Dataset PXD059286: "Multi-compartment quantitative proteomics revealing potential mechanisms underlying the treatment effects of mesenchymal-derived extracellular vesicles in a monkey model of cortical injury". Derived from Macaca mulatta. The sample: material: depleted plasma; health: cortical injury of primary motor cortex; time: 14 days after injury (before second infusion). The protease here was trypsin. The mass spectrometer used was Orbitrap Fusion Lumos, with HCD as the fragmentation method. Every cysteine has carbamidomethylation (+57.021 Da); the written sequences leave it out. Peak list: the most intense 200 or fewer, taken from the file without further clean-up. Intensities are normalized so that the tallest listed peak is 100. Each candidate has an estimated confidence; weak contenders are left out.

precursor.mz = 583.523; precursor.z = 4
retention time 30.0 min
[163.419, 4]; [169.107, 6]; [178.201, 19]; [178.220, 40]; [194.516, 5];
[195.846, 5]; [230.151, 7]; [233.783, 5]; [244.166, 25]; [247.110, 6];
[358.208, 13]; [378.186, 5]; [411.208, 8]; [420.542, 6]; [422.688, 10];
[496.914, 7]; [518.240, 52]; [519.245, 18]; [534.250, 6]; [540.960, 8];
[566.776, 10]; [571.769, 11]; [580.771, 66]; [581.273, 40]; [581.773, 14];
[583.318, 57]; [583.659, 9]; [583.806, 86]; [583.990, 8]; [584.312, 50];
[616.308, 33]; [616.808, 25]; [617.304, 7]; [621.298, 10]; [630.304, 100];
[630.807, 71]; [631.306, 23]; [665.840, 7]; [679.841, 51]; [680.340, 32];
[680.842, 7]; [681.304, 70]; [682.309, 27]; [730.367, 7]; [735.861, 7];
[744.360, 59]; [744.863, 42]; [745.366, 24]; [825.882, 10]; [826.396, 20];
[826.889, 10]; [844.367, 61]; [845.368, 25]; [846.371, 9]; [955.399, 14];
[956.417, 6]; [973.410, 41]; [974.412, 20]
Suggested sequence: TKEEYRHSEVVEYYCNPK
Confidence: 99%
PTMs: only the fixed ones
Bonds covered: 9 of 17
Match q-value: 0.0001
From protein: Complement factor H (CFH, H9H3P6)
Protein positions: 645-662
Species: Macaca mulatta
Neutral mass: 2330.063 Da
Fragment annotation: 244.166 -> y2 | 358.208 -> y3 | 518.240 -> y4 | 681.304 -> y5 | 844.367 -> y6 | 422.688 -> y6++ | 973.410 -> y7 | 230.151 -> b2 | 580.771 -> b9++ | 630.304 -> b10++ | 420.542 -> b10+++ | 679.841 -> b11++ | 744.360 -> b12++ | 955.399 -> y7-H2O | 571.769 -> b9-H2O++ | 621.298 -> b10-H2O++ | 519.245 -> y4 iso1 | 581.273 -> b9++ iso1 | 581.773 -> b9++ iso2 | 630.807 -> b10++ iso1 | 631.306 -> b10++ iso2 | 680.340 -> b11++ iso1 | 680.842 -> b11++ iso2 | 682.309 -> y5 iso1 | 744.863 -> b12++ iso1 | 745.366 -> b12++ iso2 | 845.368 -> y6 iso1 | 846.371 -> y6 iso2 | 974.412 -> y7 iso1